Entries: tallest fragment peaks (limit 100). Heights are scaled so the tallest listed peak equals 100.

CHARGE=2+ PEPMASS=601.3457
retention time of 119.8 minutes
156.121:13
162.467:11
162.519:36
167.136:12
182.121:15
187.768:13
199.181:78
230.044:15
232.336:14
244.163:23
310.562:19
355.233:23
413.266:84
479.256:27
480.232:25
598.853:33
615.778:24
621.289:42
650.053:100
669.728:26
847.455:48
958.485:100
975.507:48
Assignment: IIQLLDDFPK
Certainty: very likely, 90%
Mods: none | Share of listed intensity explained: 47% | Cleavages seen: 4 of 9 | Observed mass: 1200.677 Da
Assignments: 199.181 (a(2)), 244.163 (y(2)), 355.233 (b(3)), 479.256 (y(8)-H2O++), 621.289 (y(5)), 847.455 (y(7)), 958.485 (y(8)-NH3), 975.507 (y(8))

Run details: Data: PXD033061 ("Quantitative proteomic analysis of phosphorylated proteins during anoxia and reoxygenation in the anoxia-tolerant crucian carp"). Taxonomy: Carassius carassius. Experimental condition: material: brain; extract: phosphopeptides (TiO2 enrichment). Digestion protease: trypsin. Analysis was carried out on Q Exactive.